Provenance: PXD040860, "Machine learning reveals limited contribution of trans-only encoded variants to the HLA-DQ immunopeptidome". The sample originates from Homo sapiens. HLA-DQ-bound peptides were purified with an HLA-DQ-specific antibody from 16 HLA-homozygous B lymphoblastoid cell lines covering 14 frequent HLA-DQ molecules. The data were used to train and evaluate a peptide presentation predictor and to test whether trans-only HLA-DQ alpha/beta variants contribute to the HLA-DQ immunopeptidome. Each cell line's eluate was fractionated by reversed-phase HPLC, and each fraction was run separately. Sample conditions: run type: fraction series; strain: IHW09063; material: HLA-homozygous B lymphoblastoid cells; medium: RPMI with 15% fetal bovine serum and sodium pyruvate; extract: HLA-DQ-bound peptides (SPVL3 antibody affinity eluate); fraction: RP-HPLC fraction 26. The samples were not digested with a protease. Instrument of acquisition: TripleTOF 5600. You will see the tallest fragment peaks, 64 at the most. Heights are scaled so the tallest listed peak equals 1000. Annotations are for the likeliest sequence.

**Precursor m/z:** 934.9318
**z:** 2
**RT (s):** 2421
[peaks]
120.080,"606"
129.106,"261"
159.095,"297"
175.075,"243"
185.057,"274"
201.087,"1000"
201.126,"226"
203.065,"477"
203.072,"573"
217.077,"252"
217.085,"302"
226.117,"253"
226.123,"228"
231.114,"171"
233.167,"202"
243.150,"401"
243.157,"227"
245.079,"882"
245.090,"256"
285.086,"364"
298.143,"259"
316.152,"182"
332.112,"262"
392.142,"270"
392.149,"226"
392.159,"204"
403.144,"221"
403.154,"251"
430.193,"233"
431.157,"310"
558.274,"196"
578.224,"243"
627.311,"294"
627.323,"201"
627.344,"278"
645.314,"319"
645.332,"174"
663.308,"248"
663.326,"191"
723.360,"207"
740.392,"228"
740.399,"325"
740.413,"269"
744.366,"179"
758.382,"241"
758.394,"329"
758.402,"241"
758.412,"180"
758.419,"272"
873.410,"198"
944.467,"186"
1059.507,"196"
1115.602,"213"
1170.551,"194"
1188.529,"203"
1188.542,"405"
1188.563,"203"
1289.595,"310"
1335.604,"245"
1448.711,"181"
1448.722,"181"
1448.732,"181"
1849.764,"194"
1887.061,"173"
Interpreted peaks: 203.065 is b2 | 316.152 is b3 | 430.193 is b4 | 645.314 is b6 | 758.402 is b7 | 944.467 is b8 | 1059.507 is b9 | 1188.563 is b10 | 1335.604 is b11 | 1448.711 is b12 | 201.087 is y2-H2O | 403.144 is y4-H2O | 663.308 is y6-H2O | 185.057 is b2-H2O | 298.143 is b3-H2O | 627.311 is b6-H2O | 740.392 is b7-H2O | 1170.551 is b10-H2O | 392.142 is DEF internal | 431.157 is WDE internal | 578.224 is WDEF internal | 120.080 is imm(F)
Call: SDLNKSIWDEFISDEA
Confidence in the match: almost certain, 99%
Other candidates: nothing close
Mods: none
Chemical formula: C82H121N19O31
Calculated mass: 1867.8476 Da
Explained intensity: 37%
Cleavages seen: 10 of 15
Species: Homo sapiens
Order not fixed by the main ion series: S1-D2, K5-S6, S13-A16